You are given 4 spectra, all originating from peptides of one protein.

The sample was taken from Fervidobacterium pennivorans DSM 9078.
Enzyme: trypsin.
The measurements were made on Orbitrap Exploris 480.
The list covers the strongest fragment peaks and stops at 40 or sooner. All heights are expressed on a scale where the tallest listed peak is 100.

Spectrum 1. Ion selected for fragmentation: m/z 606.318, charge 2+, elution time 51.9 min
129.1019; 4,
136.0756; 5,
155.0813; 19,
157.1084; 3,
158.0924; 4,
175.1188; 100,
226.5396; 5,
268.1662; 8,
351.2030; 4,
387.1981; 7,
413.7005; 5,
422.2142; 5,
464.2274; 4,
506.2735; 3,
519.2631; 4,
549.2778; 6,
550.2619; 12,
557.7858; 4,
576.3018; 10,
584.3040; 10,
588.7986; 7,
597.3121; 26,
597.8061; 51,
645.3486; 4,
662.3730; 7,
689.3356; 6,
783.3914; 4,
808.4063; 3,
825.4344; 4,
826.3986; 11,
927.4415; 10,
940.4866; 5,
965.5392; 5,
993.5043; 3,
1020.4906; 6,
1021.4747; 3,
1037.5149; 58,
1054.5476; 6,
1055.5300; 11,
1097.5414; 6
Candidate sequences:
1) PGLTHRYPDR, high
Assigned peaks: 175.1188 -> y1, 1037.5149 -> b9, 597.8061 -> precursor-NH3 2+, 597.3121 -> precursor-H2O 2+, 155.0813 -> b2, 550.2619 -> y4, 826.3986 -> y6-NH3, 927.4415 -> y7-NH3, 268.1662 -> b3, 387.1981 -> y3, 662.3730 -> b6, 689.3356 -> y5-NH3, 1020.4906 -> b9-NH3, 1097.5414 -> y9-NH3, 549.2778 -> y9-NH3 2+, 413.7005 -> y6-NH3 2+, 422.2142 -> y6 2+, 136.0756 -> imm. Y, 519.2631 -> b9 2+, 158.0924 -> y1-NH3, 825.4344 -> b7, 645.3486 -> b6-NH3, 557.7858 -> y9 2+, 464.2274 -> y7-NH3 2+, 351.2030 -> b4-H2O, 506.2735 -> b5, 808.4063 -> b7-NH3, 157.1084 -> y1-H2O

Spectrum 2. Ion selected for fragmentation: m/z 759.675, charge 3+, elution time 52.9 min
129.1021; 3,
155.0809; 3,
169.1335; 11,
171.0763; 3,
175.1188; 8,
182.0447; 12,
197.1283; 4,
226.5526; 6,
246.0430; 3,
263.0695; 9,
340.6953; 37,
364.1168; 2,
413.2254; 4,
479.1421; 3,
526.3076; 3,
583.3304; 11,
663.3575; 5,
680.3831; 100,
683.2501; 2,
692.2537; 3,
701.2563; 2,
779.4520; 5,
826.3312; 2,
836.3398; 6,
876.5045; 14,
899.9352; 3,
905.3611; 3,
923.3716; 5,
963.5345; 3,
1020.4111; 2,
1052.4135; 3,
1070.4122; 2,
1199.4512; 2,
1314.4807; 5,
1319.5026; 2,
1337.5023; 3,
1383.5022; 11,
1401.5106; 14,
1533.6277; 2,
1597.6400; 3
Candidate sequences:
1) DM[+15.9949]TDPLHEDEDSPVPGLTHR, high
Assigned peaks: 680.3831 -> y6, 340.6953 -> y6 2+, 876.5045 -> y8, 1401.5106 -> b12, 1383.5022 -> b12-H2O, 583.3304 -> y5, 169.1335 -> internal-PV-CO, 263.0695 -> b2, 175.1188 -> y1, 779.4520 -> y7, 1314.4807 -> b11, 663.3575 -> y6-NH3, 197.1283 -> internal-PV, 413.2254 -> y3, 692.2537 -> b12-H2O 2+, 963.5345 -> y9, 155.0809 -> internal-PG, 899.9352 -> y16 2+, 1597.6400 -> b14, 526.3076 -> y4, 479.1421 -> b4, 1199.4512 -> b10, 701.2563 -> b12 2+, 1533.6277 -> b14-CH4SO, 364.1168 -> b3, 826.3312 -> b7, 1070.4122 -> b9

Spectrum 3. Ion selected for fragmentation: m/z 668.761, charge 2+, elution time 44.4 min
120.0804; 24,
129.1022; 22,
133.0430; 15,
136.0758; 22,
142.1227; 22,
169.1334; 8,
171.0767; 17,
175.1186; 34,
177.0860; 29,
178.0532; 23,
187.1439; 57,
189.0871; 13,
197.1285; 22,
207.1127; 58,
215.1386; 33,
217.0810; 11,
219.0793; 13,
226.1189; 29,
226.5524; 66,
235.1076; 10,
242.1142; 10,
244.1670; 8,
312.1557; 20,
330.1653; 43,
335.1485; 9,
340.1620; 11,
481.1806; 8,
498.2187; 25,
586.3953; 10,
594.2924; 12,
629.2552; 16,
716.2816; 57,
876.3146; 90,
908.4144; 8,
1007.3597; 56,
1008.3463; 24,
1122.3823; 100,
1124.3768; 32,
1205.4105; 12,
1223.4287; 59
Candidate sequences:
1) ITDMC[+57.0215]SMYC[+57.0215]R, high
Assigned peaks: 1122.3823 -> y8, 876.3146 -> y6, 1223.4287 -> y9, 187.1439 -> a2, 716.2816 -> y5, 1007.3597 -> y7, 330.1653 -> b3, 175.1186 -> y1, 215.1386 -> b2, 136.0758 -> imm. Y, 197.1285 -> b2-H2O, 312.1557 -> b3-H2O, 629.2552 -> y4, 133.0430 -> imm. C(cam), 189.0871 -> internal-TD-CO, 219.0793 -> internal-SM, 1205.4105 -> y9-H2O, 217.0810 -> internal-TD, 335.1485 -> y2, 481.1806 -> y3-NH3

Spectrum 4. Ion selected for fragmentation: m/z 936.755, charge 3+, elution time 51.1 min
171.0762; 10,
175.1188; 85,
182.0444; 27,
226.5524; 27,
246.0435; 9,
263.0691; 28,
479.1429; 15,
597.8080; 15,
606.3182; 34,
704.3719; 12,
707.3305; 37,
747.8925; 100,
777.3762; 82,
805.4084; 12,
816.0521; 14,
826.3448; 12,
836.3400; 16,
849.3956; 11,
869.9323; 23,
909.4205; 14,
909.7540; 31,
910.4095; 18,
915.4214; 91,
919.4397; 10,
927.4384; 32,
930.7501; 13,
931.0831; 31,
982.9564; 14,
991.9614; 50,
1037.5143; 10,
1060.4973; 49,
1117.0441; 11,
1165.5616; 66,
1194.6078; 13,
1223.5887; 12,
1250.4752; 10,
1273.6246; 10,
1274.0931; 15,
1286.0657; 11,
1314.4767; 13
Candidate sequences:
1) DM[+15.9949]TDPLHEDEDSPVPGLTHRYPDR, high
Assigned peaks: 747.8925 -> y13 2+, 915.4214 -> precursor-CH4SO 3+, 175.1188 -> y1, 1165.5616 -> y20 2+, 991.9614 -> y17 2+, 1060.4973 -> y18 2+, 606.3182 -> y10 2+, 927.4384 -> y16 2+, 931.0831 -> precursor-NH3 3+, 263.0691 -> b2, 869.9323 -> y15 2+, 479.1429 -> b4, 597.8080 -> y10-NH3 2+, 982.9564 -> y17-H2O 2+, 930.7501 -> precursor-H2O 3+, 1314.4767 -> b11, 1194.6078 -> y10-NH3, 704.3719 -> y12 2+, 826.3448 -> b7, 805.4084 -> y14 2+, 1117.0441 -> y19 2+, 849.3956 -> y22 3+, 1250.4752 -> b11-CH4SO

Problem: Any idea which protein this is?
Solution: L-lysine 2,3-aminomutase (Ferpe_0541, H9UAY6).

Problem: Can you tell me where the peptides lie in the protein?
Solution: DMTDPLHEDEDSPVPGLTHR (95-114), DMTDPLHEDEDSPVPGLTHRYPDR (95-118), PGLTHRYPDR (109-118), ITDMCSMYCR (123-132).

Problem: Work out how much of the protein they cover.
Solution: 34 of 427 amino acid residues (8%).